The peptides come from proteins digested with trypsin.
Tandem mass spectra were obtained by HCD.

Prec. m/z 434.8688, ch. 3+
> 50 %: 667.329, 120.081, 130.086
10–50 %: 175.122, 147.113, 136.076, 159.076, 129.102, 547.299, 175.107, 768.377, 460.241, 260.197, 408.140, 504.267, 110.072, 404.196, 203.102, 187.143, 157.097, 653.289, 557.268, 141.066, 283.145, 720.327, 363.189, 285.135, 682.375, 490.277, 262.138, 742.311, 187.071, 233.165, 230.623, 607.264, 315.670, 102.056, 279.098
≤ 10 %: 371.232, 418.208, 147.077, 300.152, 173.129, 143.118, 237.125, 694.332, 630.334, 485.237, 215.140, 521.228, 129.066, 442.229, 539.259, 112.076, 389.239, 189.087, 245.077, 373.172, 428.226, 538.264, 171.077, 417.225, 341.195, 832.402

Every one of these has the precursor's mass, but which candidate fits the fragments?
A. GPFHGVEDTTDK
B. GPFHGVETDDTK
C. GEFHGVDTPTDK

(C)

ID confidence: secure, 99%
Peak labels: 147.113 (y1), 262.138 (y2), 363.189 (y3), 460.241 (y4), 230.623 (y4(2+)), 832.402 (y8), 485.237 (y9(2+)), 187.071 (b2), 742.311 (b7), 521.228 (b10(2+)), 129.102 (y1-18), 130.086 (y1-17), 442.229 (y4-18), 159.076 (a2), 373.172 (int. GVDT), 102.056 (imm. E), 110.072 (imm. H), 120.081 (imm. F)